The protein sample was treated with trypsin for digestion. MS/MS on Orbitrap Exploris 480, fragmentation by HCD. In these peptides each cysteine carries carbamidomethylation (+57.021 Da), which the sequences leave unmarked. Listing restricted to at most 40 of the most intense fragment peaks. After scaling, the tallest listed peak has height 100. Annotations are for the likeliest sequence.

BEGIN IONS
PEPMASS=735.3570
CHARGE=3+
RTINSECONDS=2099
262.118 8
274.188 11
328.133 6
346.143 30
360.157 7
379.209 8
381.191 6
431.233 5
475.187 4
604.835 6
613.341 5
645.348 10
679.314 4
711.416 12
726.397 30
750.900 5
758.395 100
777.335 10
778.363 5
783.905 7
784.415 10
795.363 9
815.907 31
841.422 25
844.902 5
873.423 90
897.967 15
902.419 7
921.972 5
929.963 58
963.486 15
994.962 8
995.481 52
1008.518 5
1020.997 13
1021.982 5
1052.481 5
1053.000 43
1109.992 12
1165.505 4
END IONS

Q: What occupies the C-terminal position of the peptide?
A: That is arginine (R).

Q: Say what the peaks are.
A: 274.188 (y2) | 679.314 (y5) | 645.348 (y10++) | 758.395 (y12++) | 815.907 (y13++) | 873.423 (y14++) | 929.963 (y15++) | 995.481 (y16++) | 1053.000 (y17++) | 346.143 (b3) | 726.397 (y12-CH4SO++) | 783.905 (y13-CH4SO++) | 841.422 (y14-CH4SO++) | 897.967 (y15-CH4SO++) | 963.486 (y16-CH4SO++) | 1020.997 (y17-CH4SO++) | 328.133 (b3-H2O) | 360.157 (internal DML) | 475.187 (internal DMLD)

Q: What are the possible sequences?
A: VDMLDDPELRELVEM[+15.9949]EVR (0.99)

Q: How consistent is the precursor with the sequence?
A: By calculation the m/z is 735.3573, which means an error of -0.4 ppm.

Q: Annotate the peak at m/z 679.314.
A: The peak at m/z 679.314 is y5: the last 5 residues (EMEVR), charge 1+.